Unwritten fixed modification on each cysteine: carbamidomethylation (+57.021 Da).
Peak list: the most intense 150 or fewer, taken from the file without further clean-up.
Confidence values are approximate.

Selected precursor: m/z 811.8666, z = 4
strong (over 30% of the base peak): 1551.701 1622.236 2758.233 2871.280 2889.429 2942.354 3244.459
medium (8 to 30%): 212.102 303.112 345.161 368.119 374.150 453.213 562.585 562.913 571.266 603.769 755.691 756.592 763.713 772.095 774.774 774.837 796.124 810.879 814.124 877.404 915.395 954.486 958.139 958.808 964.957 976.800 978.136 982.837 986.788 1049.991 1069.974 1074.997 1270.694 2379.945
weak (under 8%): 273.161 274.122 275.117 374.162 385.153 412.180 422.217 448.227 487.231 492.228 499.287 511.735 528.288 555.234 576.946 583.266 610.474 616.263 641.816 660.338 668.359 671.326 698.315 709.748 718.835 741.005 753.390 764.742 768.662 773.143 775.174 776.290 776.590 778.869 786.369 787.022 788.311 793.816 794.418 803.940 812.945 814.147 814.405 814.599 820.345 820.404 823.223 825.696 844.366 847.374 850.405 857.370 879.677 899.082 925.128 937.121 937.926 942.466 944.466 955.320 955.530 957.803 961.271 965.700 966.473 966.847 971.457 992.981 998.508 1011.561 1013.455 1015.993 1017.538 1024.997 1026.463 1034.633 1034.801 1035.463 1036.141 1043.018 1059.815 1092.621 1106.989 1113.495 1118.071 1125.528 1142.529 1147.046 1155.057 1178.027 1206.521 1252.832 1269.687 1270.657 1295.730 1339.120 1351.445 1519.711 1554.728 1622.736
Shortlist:
#1 AACALECIHAYSLVHDDLPAM[Oxidation]DDDDVRR	90%
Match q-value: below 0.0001; From protein: Dimethylallyltransferase/geranyltranstransferase (CCNA_02150, A0A0H3C9P5); Location: 70-97; Order not fixed by the main ion series: E6-H9, A10-V14, D16-M21, D25-R28
Matched peaks: 3244.459: p, 2942.354: y25, 2758.233: y23, 2871.280: y24, 1551.701: y26 2+, 562.585: y14 3+, 774.837: y13 2+, 303.112: b3, 368.119: HDD internal, 374.150: b4, 345.161: CAL internal, 487.231: b5, 273.161: y4 2+, 275.117: a3, 1034.801: y26 3+, 1178.027: b21 2+, 528.288: y4-NH3, 1622.736: p 2+, 1026.463: b9, 660.338: y5

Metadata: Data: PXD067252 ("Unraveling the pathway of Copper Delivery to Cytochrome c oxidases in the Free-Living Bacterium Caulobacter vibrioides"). The origin of the sample is Caulobacter vibrioides NA1000. The sample: strain: NA1000; material: whole cells. Proteins were proteolysed with trypsin. Measurements were performed with timsTOF Pro as the instrument.